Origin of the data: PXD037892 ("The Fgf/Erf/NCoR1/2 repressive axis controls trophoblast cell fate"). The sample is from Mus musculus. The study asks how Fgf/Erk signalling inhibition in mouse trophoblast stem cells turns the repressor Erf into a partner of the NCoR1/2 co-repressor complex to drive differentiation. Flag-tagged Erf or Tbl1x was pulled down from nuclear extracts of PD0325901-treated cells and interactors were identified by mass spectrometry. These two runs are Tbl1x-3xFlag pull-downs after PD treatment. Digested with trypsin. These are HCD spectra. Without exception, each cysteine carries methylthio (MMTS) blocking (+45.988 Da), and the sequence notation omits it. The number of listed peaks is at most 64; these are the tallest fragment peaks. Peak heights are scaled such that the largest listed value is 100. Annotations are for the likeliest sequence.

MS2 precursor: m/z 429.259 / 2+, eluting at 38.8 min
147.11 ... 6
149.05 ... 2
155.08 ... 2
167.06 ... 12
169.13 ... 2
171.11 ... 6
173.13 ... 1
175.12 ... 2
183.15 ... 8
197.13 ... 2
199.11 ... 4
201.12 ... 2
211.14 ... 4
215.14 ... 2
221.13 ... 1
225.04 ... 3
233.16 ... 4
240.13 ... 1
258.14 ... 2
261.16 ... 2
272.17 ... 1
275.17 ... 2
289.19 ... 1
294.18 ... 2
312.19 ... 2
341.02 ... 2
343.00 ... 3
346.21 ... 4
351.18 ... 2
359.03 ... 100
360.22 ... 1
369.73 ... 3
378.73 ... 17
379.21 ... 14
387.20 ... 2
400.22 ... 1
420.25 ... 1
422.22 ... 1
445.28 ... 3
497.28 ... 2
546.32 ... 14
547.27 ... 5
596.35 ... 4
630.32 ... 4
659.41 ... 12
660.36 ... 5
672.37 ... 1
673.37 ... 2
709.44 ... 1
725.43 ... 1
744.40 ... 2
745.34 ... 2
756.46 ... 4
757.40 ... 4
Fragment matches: 147.11 is y1+; 171.11 is a2+; 199.11 is b2+; 258.14 is y2-NH3+; 275.17 is y2+; 294.18 is b3-H2O+; 312.19 is b3+; 346.21 is y3+; 369.73 is y7-H2O++; 378.73 is y7++; 400.22 is int(TVAQ); 420.25 is parent-H2O++; 445.28 is y4+; 546.32 is y5+; 659.41 is y6+; 756.46 is y7+
Candidates:
1. TPLTVAQK 99%
Mods: none
Calculated monoisotopic mass: 856.5018 Da
Explained intensity: 28%
Cleavages seen: 7 of 7
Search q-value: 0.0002
Protein match: Exosome complex component 10 (Exosc10, P56960)
Species: Mus musculus
Measured neutral mass: 856.503 Da